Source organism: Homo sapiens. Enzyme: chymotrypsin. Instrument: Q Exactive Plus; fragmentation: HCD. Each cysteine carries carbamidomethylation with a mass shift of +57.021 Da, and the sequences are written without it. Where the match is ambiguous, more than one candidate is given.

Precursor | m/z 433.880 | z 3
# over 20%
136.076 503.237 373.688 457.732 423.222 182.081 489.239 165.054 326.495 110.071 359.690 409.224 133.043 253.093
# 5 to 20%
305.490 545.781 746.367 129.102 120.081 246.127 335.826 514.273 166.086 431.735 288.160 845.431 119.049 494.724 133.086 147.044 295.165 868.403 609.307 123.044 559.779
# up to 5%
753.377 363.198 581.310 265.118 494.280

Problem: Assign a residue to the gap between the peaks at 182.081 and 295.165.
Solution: The gap amounts to 113.084; the matching residue is leucine or isoleucine (L/I) at residue mass 113.084.

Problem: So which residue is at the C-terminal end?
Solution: Residue: tyrosine (Y).

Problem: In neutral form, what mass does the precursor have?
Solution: Evaluating 3 × (m/z − 1.00728) gives 1298.618 Da.

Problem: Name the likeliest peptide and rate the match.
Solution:
1) HDSRIHVCLY, 99%

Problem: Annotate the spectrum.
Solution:
110.071  H immonium
133.043  C(cam) immonium
136.076  Y immonium
182.081  y1
253.093  b2
295.165  y2
373.688  b6^2
423.222  b7^2
494.280  int(SRIH)
494.724  b8-17^2
503.237  b8^2
559.779  b9^2
581.310  a5
609.307  b5
746.367  b6
845.431  b7

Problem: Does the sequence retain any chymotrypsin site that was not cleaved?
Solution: 1 missed: after L9.

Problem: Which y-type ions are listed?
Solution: y1 and y2.